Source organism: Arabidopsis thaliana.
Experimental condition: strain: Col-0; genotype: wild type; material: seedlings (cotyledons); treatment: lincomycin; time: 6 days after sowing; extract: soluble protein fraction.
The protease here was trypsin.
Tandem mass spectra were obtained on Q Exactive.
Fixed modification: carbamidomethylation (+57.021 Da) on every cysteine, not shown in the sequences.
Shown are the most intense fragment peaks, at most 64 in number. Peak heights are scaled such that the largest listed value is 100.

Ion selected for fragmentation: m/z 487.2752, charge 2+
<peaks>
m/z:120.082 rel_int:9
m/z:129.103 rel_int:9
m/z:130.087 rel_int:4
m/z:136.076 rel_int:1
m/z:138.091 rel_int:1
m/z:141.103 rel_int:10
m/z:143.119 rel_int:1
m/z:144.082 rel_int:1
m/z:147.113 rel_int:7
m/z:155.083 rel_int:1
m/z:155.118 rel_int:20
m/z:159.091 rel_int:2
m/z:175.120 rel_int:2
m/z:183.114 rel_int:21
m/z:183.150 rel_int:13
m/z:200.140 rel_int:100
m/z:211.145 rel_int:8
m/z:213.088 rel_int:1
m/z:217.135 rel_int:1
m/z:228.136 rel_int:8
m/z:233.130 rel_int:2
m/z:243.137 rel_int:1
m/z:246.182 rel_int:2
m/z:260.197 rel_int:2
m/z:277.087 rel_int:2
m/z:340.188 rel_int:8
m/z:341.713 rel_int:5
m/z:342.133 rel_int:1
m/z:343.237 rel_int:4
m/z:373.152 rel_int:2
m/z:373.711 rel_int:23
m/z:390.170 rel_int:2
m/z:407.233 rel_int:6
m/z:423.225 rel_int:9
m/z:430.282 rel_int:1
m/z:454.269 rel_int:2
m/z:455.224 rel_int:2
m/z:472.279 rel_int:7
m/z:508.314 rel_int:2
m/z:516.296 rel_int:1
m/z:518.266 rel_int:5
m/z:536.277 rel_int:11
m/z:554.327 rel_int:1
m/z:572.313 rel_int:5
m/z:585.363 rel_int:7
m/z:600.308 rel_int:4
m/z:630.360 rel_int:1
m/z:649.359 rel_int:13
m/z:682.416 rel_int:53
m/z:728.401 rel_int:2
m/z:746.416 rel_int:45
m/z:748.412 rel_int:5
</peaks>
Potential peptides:
1) NIPLEM[Oxidation]LK (very strong, 99%)
Formula: C43H76N10O13S; Neutral mass: 972.536 Da
Explained peaks: 129.10 [y(1)-H2O] | 130.09 [y(1)-NH3] | 147.11 [y(1)] | 183.15 [int IP-CO] | 200.14 [a(2)] | 211.15 [int IP] | 228.14 [b(2)] | 243.14 [int LE] | 260.20 [y(2)] | 277.09 [int EM[Oxidation]] | 340.19 [int PLE] | 341.71 [y(6)-CH4SO++] | 343.24 [y(3)-CH4SO] | 373.71 [y(6)++] | 390.17 [int LEM[Oxidation]] | 407.23 [y(3)] | 472.28 [y(4)-CH4SO] | 518.27 [y(4)-H2O] | 536.28 [y(4)] | 585.36 [y(5)-CH4SO] | 600.31 [int PLEM[Oxidation]L] | 649.36 [y(5)] | 682.42 [y(6)-CH4SO] | 728.40 [y(6)-H2O] | 746.42 [y(6)]